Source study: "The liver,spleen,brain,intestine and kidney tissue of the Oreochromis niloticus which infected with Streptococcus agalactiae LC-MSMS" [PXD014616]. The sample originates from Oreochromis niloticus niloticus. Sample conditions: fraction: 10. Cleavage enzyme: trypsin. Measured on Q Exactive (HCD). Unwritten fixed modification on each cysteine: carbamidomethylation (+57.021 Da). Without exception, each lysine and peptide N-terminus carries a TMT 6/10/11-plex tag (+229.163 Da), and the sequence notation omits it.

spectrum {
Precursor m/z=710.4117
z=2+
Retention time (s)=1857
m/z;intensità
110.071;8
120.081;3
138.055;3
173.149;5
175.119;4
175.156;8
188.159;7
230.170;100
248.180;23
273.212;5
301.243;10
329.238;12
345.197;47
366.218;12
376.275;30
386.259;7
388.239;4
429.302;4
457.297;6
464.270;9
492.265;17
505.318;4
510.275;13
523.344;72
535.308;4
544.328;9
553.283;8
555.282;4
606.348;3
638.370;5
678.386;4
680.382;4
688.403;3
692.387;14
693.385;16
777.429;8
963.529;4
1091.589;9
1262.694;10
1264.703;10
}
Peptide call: VGASVGNTEK, probability 0.99
Modifications: only the fixed ones
Matched intensity: 38%
Bond coverage: 7 of 9
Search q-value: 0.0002
Source protein: PDZ and LIM domain 1 (elfin) (PDLIM1, I3JVU1)
Species: Oreochromis niloticus
Precursor neutral mass: 1418.809 Da
Annotation: intact tag at 230.170, a1 at 301.243, b1 at 329.238, y1 at 376.275, b2 at 386.259, a3 at 429.302, b3 at 457.297, y2 at 505.318, b4 at 544.328, y5 at 777.429, y7 at 963.529, y9 at 1091.589